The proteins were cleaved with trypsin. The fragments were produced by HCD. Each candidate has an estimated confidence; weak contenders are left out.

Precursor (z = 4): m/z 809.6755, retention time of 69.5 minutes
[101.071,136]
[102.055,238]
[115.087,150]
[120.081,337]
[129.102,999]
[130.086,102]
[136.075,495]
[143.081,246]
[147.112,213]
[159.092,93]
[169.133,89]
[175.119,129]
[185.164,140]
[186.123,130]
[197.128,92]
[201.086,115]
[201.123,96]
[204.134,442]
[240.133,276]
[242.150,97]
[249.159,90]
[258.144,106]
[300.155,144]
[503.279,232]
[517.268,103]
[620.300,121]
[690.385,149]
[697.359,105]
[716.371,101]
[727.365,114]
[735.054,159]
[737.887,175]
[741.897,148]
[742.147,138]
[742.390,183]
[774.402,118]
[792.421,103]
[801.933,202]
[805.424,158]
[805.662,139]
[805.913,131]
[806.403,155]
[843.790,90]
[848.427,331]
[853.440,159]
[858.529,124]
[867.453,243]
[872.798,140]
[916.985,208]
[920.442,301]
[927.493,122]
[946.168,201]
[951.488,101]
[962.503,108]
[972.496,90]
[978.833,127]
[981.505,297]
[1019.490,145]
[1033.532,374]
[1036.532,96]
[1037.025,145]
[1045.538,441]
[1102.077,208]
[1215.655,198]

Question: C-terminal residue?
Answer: Lysine, K.

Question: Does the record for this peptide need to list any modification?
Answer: No modifications to list.

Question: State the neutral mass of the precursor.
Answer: Result 3234.673 Da; calc: (m/z − 1.00728) × 4.

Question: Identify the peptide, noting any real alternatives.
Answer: AAEKGYSVGGLLQEVMKFAKERQPDEAVGK - very high, 99%

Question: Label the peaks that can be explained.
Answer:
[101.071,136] imm Q
[102.055,238] imm E
[115.087,150] a2
[120.081,337] imm F
[129.102,999] y1-H2O
[130.086,102] y1-NH3
[136.075,495] imm Y
[143.081,246] b2
[147.112,213] y1
[159.092,93] ?
[169.133,89] ?
[175.119,129] ?
[185.164,140] ?
[186.123,130] y2-H2O
[197.128,92] ?
[201.086,115] int AE
[201.123,96] ?
[204.134,442] y2
[240.133,276] int EK-H2O
[242.150,97] int LQ
[249.159,90] ?
[258.144,106] int EK
[300.155,144] int EAV
[503.279,232] y5
[517.268,103] b11++
[620.300,121] b6
[690.385,149] ?
[697.359,105] y18+++
[716.371,101] ?
[727.365,114] ?
[735.054,159] y19+++
[737.887,175] y13++
[741.897,148] y27++++
[742.147,138] y27++++ iso1
[742.390,183] ?
[774.402,118] ?
[792.421,103] ?
[801.933,202] y14++
[805.424,158] precursor-NH3++++
[805.662,139] ?
[805.913,131] ?
[806.403,155] b8
[843.790,90] y23+++
[848.427,331] ?
[853.440,159] ?
[858.529,124] ?
[867.453,243] y15++
[872.798,140] y24+++
[916.985,208] y16++
[920.442,301] b10
[927.493,122] ?
[946.168,201] y26+++
[951.488,101] ?
[962.503,108] ?
[972.496,90] y17-H2O++
[978.833,127] ?
[981.505,297] y17++
[1019.490,145] ?
[1033.532,374] b11
[1036.532,96] y18-H2O++
[1037.025,145] y18-NH3++
[1045.538,441] y18++
[1102.077,208] y19++
[1215.655,198] y22++